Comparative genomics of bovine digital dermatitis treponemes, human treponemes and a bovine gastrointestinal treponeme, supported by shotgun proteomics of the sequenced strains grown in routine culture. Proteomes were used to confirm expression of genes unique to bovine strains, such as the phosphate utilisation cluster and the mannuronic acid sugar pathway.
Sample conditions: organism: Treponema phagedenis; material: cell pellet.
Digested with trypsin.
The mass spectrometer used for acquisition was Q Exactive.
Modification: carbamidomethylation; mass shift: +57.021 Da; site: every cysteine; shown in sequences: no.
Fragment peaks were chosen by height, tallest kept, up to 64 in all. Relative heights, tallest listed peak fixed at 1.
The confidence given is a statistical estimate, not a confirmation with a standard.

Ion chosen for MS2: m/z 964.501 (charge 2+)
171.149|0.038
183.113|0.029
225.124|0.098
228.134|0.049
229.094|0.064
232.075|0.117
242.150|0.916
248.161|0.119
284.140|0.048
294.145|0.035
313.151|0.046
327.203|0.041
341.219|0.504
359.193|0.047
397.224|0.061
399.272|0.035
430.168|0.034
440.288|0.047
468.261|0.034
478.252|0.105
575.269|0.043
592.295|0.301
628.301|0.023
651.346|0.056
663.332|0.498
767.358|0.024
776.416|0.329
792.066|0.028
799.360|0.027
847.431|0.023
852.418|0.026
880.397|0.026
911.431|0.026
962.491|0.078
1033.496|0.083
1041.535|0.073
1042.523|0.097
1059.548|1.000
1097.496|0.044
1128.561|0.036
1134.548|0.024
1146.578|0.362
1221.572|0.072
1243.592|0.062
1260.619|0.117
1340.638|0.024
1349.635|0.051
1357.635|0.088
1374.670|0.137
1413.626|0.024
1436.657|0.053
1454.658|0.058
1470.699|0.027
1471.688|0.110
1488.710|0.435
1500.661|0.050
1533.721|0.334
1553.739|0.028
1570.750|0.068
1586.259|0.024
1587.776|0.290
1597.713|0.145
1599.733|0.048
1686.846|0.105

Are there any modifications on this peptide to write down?
Modifications to report: none.

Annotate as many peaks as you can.
248.161 → y_2+
478.252 → y_4+
592.295 → y_5+
663.332 → y_6+
776.416 → y_7+
962.491 → y_8+
1059.548 → y_9+
1146.578 → y_10+
1260.619 → y_11+
1374.670 → y_12+
1488.710 → y_13+
1587.776 → y_14+
1686.846 → y_15+
242.150 → b_2+
341.219 → b_3+
440.288 → b_4+
359.193 → y_3-H2O+
575.269 → y_5-NH3+
1041.535 → y_9-H2O+
1042.523 → y_9-NH3+
1128.561 → y_10-H2O+
1243.592 → y_11-NH3+
1357.635 → y_12-NH3+
1470.699 → y_13-H2O+
1471.688 → y_13-NH3+
1570.750 → y_14-NH3+
225.124 → b_2-NH3+
651.346 → b_6-NH3+
852.418 → b_8-NH3+
228.134 → QV internal
229.094 → NN internal
284.140 → PW internal
327.203 → QVV internal
397.224 → PWL internal
430.168 → NNNS internal
468.261 → PWLA internal

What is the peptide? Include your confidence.
  IQVVNNNSPWLANTETK - 99%
Looks chimeric with: ACVPSGASTGEFEALEM[+15.9949]R, charge 2, m/z 964.43; its peaks: b_2+ 232.075, y_7+ 911.431, y_9+ 1097.496, y_13+ 1413.626, y_14+ 1500.661, y_15+ 1597.713